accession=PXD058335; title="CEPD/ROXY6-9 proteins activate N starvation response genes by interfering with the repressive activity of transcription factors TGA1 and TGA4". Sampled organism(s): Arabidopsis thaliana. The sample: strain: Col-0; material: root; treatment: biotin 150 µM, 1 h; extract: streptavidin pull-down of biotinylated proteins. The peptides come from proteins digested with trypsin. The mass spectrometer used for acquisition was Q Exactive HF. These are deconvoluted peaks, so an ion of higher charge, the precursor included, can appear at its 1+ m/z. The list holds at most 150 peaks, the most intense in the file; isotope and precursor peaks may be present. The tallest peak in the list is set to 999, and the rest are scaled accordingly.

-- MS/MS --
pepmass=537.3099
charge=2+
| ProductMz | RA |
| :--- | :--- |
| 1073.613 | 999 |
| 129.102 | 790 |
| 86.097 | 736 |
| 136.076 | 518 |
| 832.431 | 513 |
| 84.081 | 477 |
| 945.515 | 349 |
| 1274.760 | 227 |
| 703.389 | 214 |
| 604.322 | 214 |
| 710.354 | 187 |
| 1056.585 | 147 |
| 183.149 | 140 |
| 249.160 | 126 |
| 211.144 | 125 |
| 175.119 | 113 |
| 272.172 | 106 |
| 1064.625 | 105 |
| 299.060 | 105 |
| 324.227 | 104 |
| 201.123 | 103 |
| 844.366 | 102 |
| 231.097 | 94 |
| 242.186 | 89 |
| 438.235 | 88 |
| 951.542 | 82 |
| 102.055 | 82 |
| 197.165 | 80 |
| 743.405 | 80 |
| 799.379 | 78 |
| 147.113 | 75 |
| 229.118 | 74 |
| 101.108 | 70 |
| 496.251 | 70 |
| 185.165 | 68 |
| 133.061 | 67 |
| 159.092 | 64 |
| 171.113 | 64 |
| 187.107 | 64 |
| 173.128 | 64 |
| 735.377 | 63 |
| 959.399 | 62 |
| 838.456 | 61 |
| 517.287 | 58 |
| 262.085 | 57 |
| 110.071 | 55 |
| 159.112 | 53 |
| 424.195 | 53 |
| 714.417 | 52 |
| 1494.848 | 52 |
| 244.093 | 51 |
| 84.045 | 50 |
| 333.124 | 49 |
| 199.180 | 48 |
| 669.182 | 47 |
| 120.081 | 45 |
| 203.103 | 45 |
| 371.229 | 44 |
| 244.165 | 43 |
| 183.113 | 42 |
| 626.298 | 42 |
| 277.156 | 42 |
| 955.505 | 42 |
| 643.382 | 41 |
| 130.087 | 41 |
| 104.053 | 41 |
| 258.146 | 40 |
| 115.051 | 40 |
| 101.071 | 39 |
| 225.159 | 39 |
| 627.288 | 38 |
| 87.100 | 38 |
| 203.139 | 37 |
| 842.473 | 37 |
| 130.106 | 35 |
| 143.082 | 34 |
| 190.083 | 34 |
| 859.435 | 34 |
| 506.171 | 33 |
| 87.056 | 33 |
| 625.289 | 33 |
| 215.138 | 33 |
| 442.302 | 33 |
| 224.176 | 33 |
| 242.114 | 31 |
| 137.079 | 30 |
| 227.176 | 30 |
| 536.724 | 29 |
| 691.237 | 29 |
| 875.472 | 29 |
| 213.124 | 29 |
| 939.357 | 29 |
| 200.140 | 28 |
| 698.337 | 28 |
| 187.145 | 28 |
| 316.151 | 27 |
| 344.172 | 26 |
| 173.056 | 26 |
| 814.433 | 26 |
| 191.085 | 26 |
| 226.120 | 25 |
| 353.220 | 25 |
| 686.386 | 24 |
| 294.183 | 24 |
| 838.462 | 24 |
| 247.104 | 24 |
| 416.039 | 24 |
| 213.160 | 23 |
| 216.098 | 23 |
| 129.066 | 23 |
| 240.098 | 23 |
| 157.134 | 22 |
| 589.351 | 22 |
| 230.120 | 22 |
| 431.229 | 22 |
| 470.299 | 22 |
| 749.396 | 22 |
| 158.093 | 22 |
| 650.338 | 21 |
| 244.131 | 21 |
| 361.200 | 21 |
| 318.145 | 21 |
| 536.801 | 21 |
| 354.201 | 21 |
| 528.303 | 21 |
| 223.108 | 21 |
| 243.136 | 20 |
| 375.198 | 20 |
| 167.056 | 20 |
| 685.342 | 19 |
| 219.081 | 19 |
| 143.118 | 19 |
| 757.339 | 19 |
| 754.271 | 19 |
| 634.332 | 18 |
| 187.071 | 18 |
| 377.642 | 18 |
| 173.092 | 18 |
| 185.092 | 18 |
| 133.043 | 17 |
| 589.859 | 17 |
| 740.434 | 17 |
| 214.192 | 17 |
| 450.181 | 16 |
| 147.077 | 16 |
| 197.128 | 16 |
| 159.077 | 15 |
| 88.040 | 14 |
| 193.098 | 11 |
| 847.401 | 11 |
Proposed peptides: {"KLEVSGVWR": "99%"}
PTMs: none; Formula: C49H80N14O13; Theoretical neutral mass: 1072.6029 Da; Precursor error: +2.2 ppm; Share of listed intensity explained: 40%; Cleavages seen: 7 of 8; Residues whose order the peaks leave open: G6-V7
Labelled peaks:
- 84.05: imm E-H2O
- 84.08: imm K-NH3
- 86.10: imm L/I
- 87.10: imm L/I isotope
- 101.11: a1
- 102.06: imm E
- 158.09: y1-NH3
- 159.09: imm W
- 175.12: y1
- 214.19: a2
- 224.18: b2-H2O
- 225.16: b2-NH3
- 226.12: VSG-H2O internal
- 242.19: b2
- 244.13: VSG internal
- 316.15: EVS internal
- 344.17: y2-NH3
- 353.22: b3-H2O
- 354.20: b3-NH3
- 361.20: y2
- 371.23: b3
- 442.30: a4
- 470.30: b4
- 517.29: y4
- 528.30: parent-H2O 2+
- 604.32: y5
- 703.39: y6
- 832.43: y7
- 945.52: y8
- 1073.61: parent